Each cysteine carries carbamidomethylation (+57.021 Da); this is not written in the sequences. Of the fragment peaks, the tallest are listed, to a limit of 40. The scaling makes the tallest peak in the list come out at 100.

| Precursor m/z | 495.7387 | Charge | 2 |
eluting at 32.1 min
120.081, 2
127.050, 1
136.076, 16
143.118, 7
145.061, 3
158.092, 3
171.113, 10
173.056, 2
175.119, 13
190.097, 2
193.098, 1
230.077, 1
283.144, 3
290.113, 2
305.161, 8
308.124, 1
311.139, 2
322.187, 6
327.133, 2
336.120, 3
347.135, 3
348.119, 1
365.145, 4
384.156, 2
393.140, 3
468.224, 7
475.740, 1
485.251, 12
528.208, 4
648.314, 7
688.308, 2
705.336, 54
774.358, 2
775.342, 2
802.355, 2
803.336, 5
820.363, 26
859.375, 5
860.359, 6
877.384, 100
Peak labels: y1 +R 175.119, y2 +F 322.187, y3 +Y 485.251, y4 +Y 648.314, y5 +G 705.336, y6 +N[Deamidated] 820.363, y7 +G 877.384, b2 +IG 171.113, y1-NH3 158.092, y2-NH3 305.161, y3-NH3 468.224, y5-NH3 688.308, y6-NH3 803.336, y7-NH3 860.359, a2 143.118, GN[Deamidated]-CO internal 145.061, GN[Deamidated] internal 173.056, GN[Deamidated]G internal 230.077, YF-CO internal 283.144, YF internal 311.139, YY internal 327.133, N[Deamidated]GY internal 336.120, GYY internal 384.156, GN[Deamidated]GY internal 393.140, imm(F) 120.081, imm(Y) 136.076
Top hit: IGN[Deamidated]GYYFR
Confidence in the match: firm
Modified residues: deamidation on N3
Chemical formula: C47H63N11O13
Precursor mass error: +2.2 ppm
Intensity explained: 91%
Order not shown by the fragments: none

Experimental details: Biological source: Homo sapiens. Sample conditions: clinical group: histologically normal; time: adult; material: heart; extract: basic reversed-phase peptide fractionation; method: basic reversed-phase fractionation, LTQ Orbitrap Velos; fraction: 07. Acquired with HCD fragmentation.